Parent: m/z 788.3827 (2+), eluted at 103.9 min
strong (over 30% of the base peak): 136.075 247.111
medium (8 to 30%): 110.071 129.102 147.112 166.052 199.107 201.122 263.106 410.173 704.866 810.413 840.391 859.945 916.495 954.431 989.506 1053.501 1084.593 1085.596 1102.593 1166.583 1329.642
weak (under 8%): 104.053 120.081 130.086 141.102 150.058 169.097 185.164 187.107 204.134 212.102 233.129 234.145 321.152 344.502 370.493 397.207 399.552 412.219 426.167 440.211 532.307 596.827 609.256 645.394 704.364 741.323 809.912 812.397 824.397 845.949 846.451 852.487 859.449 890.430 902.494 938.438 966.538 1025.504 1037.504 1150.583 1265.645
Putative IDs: {"DVLM(ox)EHVNVLYPM": "95%", "DVLMEH(ox)VNVLYPM": "5%"}
Chemical formula: C70H110N16O21S2; Monoisotopic mass: 1574.7473 Da; Mass error: +2.3 ppm; Matched intensity: 50%; Bonds covered: 7 of 12; Measured neutral mass: 1574.751 Da; Termini: one end was not made by the enzyme; Order taken from the database: D1-H6
Interpreted peaks (first sequence): [(104.053, "imm M"), (110.071, "imm H"), (136.075, "imm Y"), (150.058, "y1+"), (187.107, "a2+"), (247.111, "y2+"), (410.173, "y3+"), (741.323, "b6+"), (812.397, "a7+"), (840.391, "b7+"), (890.430, "b8-CH4SO+"), (954.431, "b8+"), (989.506, "b9-CH4SO+"), (1025.504, "a9+"), (1053.501, "b9+"), (1102.593, "b10-CH4SO+"), (1166.583, "b10+"), (1265.645, "b11-CH4SO+"), (1329.642, "b11+")]

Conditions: Conditions of this sample: material: cell-free expression reaction (PURE system); time: 16 h at 37 °C; extract: tryptic digest. Peptides were produced with trypsin as the protease. Recorded on Q Exactive.